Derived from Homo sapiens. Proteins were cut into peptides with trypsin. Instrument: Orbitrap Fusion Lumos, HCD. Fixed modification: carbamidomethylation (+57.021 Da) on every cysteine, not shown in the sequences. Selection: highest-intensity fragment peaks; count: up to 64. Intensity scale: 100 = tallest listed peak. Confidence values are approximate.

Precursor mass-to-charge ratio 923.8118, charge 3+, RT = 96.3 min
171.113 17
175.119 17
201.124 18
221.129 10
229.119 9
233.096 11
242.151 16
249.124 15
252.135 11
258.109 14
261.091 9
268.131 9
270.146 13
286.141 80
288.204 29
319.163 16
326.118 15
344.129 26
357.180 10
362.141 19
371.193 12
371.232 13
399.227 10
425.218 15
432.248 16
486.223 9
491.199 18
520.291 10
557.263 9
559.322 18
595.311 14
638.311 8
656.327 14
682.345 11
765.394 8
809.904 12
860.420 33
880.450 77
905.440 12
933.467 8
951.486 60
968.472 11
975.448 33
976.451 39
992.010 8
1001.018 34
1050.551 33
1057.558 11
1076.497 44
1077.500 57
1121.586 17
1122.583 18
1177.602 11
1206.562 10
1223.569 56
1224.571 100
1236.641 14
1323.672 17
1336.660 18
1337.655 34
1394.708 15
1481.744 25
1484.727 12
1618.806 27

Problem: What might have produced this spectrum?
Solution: VADLQELPATIHSASWVAPTSYLGDK
Probability correct: 0.99

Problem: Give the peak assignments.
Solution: b_2 at 171.113, int(PAT-H2O) at 252.135, b_3-H2O at 268.131, int(PAT) at 270.146, b_3 at 286.141, y_3 at 319.163, int(DLQ) at 357.180, int(LQE) at 371.193, a_4 at 371.232, b_4 at 399.227, y_4 at 432.248, int(DLQE) at 486.223, int(PATIH) at 520.291, y_5 at 595.311, b_6-H2O at 638.311, b_6 at 656.327, y_6 at 682.345, y_7-H2O at 765.394, y_15^2+ at 809.904, y_8 at 880.450, y_9-H2O at 933.467, y_9 at 951.486, y_19-H2O^2+ at 992.010, y_19^2+ at 1001.018, y_10 at 1050.551, y_20^2+ at 1057.558, y_22-NH3^2+ at 1177.602, y_11 at 1236.641, y_12 at 1323.672, y_13 at 1394.708, y_14 at 1481.744, y_15 at 1618.806